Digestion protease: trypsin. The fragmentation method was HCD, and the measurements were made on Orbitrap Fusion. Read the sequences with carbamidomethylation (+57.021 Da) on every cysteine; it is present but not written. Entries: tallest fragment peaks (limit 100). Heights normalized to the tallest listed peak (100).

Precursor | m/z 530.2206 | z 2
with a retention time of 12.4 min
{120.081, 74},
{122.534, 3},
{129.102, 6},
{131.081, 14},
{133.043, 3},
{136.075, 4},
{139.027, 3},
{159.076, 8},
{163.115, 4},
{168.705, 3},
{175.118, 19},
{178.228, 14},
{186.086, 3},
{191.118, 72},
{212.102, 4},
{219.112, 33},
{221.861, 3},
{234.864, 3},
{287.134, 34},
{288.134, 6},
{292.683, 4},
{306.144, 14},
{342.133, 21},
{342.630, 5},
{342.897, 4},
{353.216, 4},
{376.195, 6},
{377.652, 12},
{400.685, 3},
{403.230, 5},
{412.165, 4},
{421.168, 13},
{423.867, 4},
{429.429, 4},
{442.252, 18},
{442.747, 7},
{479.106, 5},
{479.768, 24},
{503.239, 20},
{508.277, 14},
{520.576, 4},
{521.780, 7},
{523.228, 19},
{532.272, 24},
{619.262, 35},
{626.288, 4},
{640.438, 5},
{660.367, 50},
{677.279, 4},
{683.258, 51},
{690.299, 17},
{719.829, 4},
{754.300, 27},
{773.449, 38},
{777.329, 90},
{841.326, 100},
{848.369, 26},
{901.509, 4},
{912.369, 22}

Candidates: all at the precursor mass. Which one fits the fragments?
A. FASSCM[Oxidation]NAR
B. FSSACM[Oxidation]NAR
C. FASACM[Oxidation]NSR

C, FASACM[Oxidation]NSR. b and y ions matched to peaks: 8 for A, 2 for B and 12 for C.

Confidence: confident, 99%
Assigned peaks: 175.118 [y1], 376.195 [y3], 523.228 [y4], 683.258 [y5], 342.133 [y5^2], 754.300 [y6], 377.652 [y6^2], 841.326 [y7], 421.168 [y7^2], 912.369 [y8], 219.112 [b2], 306.144 [b3], 619.262 [y5-64], 690.299 [y6-64], 777.329 [y7-64], 412.165 [y7-18^2], 848.369 [y8-64], 288.134 [b3-18], 191.118 [a2], 131.081 [int. AS-28], 159.076 [int. AS], 120.081 [F immonium], 133.043 [C(cam) immonium]